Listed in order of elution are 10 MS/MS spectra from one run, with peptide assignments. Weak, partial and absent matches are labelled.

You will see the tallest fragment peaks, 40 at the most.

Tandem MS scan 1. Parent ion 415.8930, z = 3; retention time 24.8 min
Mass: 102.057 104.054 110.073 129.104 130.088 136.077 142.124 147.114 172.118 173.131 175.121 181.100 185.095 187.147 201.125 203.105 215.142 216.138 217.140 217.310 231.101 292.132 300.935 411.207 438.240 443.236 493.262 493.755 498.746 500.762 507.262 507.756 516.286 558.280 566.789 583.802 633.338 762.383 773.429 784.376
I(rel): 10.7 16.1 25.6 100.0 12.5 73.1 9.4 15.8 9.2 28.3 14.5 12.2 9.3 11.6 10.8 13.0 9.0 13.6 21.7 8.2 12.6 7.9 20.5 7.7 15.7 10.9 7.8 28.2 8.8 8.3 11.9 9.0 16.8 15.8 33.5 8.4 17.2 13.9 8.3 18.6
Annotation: -
Possible identities: unknown

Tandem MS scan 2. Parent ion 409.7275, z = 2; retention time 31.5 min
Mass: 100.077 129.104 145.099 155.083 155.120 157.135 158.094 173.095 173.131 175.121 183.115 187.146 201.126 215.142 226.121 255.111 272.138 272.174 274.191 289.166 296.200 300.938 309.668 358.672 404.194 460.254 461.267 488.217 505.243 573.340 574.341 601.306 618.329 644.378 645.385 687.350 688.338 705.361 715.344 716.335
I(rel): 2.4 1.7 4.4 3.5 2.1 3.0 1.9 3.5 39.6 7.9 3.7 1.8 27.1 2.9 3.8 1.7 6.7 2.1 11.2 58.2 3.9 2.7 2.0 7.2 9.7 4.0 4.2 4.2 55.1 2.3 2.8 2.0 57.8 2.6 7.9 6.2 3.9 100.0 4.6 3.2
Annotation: 175.121 [y1] | 289.166 [y2] | 404.194 [y3] | 505.243 [y4] | 618.329 [y5] | 309.668 [y5++] | 705.361 [y6] | 201.126 [b2] | 158.094 [y1-NH3] | 272.138 [y2-NH3] | 488.217 [y4-NH3] | 601.306 [y5-NH3] | 687.350 [y6-H2O] | 688.338 [y6-NH3] | 183.115 [b2-H2O] | 296.200 [b3-H2O] | 173.131 [a2] | 187.146 [int(IT-CO)] | 215.142 [int(IT)]
Possible identities:
1. ISITDNR (98%)
Mods: none
Intensity explained: 83%
Order not shown by the fragments: none

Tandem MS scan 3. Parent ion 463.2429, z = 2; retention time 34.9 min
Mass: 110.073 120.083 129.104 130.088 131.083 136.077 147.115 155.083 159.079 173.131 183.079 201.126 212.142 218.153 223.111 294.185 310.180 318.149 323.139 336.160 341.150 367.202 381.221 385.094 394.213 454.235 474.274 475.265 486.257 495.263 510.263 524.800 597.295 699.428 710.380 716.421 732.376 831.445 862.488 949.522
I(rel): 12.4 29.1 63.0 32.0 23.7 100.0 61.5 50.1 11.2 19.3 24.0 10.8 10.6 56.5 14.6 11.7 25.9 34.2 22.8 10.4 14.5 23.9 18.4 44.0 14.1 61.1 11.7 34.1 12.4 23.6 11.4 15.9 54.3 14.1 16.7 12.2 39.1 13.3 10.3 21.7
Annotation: 147.115 [y1] | 294.185 [y2] | 381.221 [y3] | 510.263 [y4] | 597.295 [y5] | 710.380 [y6] | 129.104 [y1-H2O] | 130.088 [y1-NH3] | 454.235 [parent-H2O++] | 120.083 [F immonium]
Possible identities:
1. QSLSESFK (95%)
Mods: none
Intensity explained: 33%
Protein: DNA polymerase III polC-type (KII88_07480, A0AB35G0L3)
Order not shown by the fragments: Q1-S2

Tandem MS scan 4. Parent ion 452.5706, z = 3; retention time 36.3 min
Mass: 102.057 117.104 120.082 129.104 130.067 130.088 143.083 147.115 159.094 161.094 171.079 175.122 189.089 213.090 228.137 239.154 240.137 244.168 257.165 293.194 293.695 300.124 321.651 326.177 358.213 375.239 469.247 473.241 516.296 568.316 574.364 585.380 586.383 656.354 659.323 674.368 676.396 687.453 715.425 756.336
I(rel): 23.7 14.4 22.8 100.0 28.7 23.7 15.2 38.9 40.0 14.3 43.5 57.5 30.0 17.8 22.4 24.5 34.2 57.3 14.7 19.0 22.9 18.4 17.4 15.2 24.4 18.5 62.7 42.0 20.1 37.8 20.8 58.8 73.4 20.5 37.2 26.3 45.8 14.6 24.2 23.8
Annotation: -
Possible identities: unknown

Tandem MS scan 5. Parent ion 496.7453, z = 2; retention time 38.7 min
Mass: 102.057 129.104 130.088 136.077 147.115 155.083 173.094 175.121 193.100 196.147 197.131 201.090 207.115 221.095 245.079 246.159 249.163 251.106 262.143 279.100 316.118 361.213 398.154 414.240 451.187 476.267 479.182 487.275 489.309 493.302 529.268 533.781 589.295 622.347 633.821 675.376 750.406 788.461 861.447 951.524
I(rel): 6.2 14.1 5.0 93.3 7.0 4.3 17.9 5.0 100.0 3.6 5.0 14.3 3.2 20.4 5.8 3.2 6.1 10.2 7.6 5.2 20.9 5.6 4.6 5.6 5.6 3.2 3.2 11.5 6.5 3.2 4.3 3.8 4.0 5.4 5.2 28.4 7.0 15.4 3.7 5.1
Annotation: 175.121 [y1] | 861.447 [y7] | 102.057 [E immonium]
Possible identities:
1. MSEEILDR (25%)
2. other (75%)

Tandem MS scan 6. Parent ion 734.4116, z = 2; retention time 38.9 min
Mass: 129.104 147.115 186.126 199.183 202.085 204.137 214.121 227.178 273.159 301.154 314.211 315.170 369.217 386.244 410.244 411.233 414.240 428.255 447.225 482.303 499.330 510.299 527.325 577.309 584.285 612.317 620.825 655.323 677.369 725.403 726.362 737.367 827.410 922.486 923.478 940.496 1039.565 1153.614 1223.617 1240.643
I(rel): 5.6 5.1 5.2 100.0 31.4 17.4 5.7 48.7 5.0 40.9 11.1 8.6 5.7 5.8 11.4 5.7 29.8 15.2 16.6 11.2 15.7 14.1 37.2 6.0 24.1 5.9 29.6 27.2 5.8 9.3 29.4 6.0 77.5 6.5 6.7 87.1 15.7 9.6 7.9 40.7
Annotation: -
Possible identities: unassigned

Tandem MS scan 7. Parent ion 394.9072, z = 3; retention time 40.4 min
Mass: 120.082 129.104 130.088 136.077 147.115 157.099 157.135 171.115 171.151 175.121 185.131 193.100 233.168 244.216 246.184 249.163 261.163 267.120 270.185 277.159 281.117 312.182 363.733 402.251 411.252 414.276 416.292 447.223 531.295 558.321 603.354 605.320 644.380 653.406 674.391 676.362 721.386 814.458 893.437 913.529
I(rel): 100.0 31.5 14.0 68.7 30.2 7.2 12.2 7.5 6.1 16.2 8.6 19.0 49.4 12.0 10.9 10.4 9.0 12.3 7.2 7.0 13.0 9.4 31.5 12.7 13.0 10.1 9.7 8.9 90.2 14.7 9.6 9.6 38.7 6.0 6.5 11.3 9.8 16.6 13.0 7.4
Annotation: -
Possible identities: none found

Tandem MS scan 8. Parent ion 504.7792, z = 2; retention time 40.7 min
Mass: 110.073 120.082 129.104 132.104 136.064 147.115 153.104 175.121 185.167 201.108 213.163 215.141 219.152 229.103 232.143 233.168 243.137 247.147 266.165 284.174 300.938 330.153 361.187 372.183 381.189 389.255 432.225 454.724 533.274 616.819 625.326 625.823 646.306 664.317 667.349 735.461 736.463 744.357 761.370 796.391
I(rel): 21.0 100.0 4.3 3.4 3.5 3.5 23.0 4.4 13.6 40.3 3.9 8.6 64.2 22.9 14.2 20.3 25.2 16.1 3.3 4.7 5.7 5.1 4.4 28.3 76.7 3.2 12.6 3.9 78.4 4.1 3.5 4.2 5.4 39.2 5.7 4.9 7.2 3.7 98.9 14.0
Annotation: 175.121 [y1] | 389.255 [y3] | 667.349 [y5] | 796.391 [y6] | 213.163 [b2] | 185.167 [a2]
Possible identities:
1. VIEYDLTR (55%)
2. other (45%)
Probably mixed in: VFPMTAEGR, 2+, precursor 504.26. Ions: 232.143 [y2] | 247.147 [b2] | 361.187 [y3] | 432.225 [y4] | 533.274 [y5] | 664.317 [y6] | 761.370 [y7]

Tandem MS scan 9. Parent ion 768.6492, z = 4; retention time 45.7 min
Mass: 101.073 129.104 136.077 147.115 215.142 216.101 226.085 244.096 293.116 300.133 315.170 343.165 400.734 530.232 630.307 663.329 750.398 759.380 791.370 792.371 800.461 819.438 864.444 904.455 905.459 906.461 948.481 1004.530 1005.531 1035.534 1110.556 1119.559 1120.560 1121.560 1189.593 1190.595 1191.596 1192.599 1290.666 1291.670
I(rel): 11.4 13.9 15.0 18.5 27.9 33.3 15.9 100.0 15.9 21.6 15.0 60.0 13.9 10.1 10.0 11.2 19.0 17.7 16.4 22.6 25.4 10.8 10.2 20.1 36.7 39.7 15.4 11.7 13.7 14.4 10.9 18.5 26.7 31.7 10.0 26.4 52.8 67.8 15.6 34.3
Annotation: 147.115 [y1] | 864.444 [y14++] | 1035.534 [y17++] | 300.133 [b3] | 129.104 [y1-H2O] | 759.380 [y6-NH3] | 1119.559 [y19-NH3++] | 1190.595 [b21-NH3++] | 136.077 [Y immonium]
Possible identities:
1. NGQILYQGQTIQPHQNYQIATLDHYK (40%)
2. other (60%)

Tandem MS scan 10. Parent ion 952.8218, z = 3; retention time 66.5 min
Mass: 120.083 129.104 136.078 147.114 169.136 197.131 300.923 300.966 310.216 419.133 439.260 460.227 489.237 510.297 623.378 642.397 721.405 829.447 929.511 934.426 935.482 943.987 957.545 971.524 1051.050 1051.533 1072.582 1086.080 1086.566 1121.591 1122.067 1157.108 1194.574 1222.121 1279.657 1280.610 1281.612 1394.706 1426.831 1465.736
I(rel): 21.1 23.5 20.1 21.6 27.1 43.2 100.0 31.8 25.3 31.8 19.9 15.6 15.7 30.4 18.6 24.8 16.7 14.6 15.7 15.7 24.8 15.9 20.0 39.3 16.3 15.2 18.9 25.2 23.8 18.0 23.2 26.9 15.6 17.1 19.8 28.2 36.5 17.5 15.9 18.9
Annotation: -
Possible identities: no reliable match

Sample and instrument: Sample details: material: bacterial cells; medium: meat simulation medium; time: exponential growth phase. The proteins were cleaved with trypsin. Instrument and fragmentation method: Q Exactive HF-X, HCD.